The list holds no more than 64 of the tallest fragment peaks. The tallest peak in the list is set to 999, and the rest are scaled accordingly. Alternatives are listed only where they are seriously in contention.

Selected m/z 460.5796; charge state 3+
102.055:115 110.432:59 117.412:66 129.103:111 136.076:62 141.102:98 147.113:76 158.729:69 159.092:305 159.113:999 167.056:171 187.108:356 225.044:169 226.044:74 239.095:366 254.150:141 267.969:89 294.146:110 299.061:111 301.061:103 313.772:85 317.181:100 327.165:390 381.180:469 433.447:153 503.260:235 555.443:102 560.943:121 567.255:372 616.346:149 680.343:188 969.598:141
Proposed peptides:
1. SVASILELWSM[+15.9949]K (confidence 0.99)
Modified residues: oxidation on M11
Calculated monoisotopic mass: 1378.7166 Da
Precursor error: +0.2 ppm
Fragment annotation:
102.06  immonium E
129.10  y1-H2O
147.11  y1
159.09  immonium W
159.11  a2
187.11  b2
294.15  y2
317.18  y3-CH4SO
327.17  b4-H2O
381.18  y3
503.26  y4-CH4SO
567.26  y4
616.35  y5-CH4SO
680.34  y5

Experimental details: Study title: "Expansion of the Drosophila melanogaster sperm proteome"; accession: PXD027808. Taxon: Drosophila melanogaster. Proteomic analysis of sperm isolated from seminal vesicles of Drosophila melanogaster males to expand the sperm proteome. Sperm came from 7-day-old virgin and mated males, about 300 males pooled per replicate, with two biological replicates per condition planned. Experimental condition: strain: w1118; material: sperm from seminal vesicles; time: 7 days old; medium: cornmeal medium. Enzymatic digestion was performed using trypsin. MS/MS acquired on Q Exactive.